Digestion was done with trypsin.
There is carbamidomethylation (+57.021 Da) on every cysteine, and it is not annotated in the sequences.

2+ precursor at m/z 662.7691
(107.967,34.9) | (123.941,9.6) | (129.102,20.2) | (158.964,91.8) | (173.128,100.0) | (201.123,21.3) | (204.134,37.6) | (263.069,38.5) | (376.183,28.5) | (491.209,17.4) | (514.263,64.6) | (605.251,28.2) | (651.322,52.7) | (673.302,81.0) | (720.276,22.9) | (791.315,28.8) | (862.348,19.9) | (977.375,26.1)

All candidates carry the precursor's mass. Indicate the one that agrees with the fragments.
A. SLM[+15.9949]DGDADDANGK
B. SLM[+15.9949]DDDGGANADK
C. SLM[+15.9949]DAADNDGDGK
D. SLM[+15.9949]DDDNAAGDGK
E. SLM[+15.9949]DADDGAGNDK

Option C, SLM[+15.9949]DAADNDGDGK.

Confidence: confident, 99%
Identified fragments: 204.13 = y2; 376.18 = y4; 491.21 = y5; 791.32 = y8; 862.35 = y9; 977.38 = y10; 201.12 = b2; 605.25 = b6; 720.28 = b7; 129.10 = y1-18; 173.13 = a2; 263.07 = M[+15.9949]D internal